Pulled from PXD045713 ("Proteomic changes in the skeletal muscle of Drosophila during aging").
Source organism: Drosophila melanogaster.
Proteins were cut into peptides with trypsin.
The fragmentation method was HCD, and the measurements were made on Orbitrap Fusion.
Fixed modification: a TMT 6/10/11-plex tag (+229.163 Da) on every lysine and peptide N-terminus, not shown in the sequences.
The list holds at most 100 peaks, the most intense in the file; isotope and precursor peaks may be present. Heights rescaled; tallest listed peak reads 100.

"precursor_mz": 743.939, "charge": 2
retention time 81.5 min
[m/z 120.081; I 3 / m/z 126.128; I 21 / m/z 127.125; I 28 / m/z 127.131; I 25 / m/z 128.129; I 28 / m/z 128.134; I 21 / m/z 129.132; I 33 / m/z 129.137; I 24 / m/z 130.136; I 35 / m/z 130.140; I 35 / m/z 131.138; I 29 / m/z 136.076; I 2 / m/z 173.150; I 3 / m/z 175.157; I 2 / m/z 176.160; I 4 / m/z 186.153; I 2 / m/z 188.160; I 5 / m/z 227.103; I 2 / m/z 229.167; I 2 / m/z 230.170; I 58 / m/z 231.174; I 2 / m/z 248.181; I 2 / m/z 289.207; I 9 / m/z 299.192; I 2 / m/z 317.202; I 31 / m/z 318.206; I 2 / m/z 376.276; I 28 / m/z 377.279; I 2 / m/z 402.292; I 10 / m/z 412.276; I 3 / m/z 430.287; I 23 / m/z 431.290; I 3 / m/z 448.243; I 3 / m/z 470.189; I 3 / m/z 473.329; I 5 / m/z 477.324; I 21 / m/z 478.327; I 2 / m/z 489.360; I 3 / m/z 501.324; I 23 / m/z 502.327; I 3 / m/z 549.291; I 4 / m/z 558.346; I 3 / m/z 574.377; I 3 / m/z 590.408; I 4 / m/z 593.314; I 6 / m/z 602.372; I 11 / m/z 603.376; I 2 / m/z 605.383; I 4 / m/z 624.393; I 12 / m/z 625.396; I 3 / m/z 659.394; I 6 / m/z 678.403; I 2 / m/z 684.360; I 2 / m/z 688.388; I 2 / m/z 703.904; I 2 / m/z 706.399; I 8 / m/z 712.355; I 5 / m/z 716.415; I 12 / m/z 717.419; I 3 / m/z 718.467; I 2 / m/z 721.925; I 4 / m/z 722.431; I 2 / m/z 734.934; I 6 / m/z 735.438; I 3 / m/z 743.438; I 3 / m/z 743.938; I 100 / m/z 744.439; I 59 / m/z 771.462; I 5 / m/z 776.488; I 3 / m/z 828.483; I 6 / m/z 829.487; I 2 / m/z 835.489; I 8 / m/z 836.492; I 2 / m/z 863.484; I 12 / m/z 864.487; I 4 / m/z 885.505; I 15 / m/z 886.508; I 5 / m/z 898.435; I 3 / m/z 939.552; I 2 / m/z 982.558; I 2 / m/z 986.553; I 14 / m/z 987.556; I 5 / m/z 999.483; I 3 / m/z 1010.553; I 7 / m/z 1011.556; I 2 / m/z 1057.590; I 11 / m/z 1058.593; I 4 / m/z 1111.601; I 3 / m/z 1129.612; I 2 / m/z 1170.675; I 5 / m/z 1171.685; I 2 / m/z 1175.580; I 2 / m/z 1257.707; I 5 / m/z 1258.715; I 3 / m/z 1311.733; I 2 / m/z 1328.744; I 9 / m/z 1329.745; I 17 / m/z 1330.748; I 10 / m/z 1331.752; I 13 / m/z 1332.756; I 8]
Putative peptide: SLATGGFFTK
Chance of being right: 0.99
PTMs: only the fixed ones | Elemental formula: C64[13C]8H113N13[15N]2O18 | Calculated mass: 1485.8597 Da | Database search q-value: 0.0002 | Order not shown by the fragments: none
Identified fragments: 120.081 [immonium F], 126.128 [tag reporter], 127.125 [tag reporter], 127.131 [tag reporter], 128.129 [tag reporter], 128.134 [tag reporter], 129.132 [tag reporter], 129.137 [tag reporter], 130.136 [tag reporter], 130.140 [tag reporter], 131.138 [tag reporter], 230.170 [tag ion], 231.174 [tag ion iso1], 289.207 [a1], 317.202 [b1], 318.206 [b1 iso1], 376.276 [y1], 377.279 [y1 iso1], 402.292 [a2], 412.276 [b2-H2O], 430.287 [b2], 431.290 [b2 iso1], 473.329 [a3], 477.324 [y2], 478.327 [y2 iso1], 501.324 [b3], 502.327 [b3 iso1], 574.377 [a4], 602.372 [b4], 603.376 [b4 iso1], 624.393 [y3], 625.396 [y3 iso1], 659.394 [b5], 716.415 [b6], 717.419 [b6 iso1], 734.934 [p-H2O^2], 735.438 [p-H2O^2 iso1], 743.938 [p^2], 744.439 [p^2 iso1], 771.462 [y4], 828.483 [y5], 829.487 [y5 iso1], 835.489 [a7], 836.492 [a7 iso1], 863.484 [b7], 864.487 [b7 iso1], 885.505 [y6], 886.508 [y6 iso1], 982.558 [a8], 986.553 [y7], 987.556 [y7 iso1], 1010.553 [b8], 1011.556 [b8 iso1], 1057.590 [y8], 1058.593 [y8 iso1], 1111.601 [b9], 1170.675 [y9], 1171.685 [y9 iso1]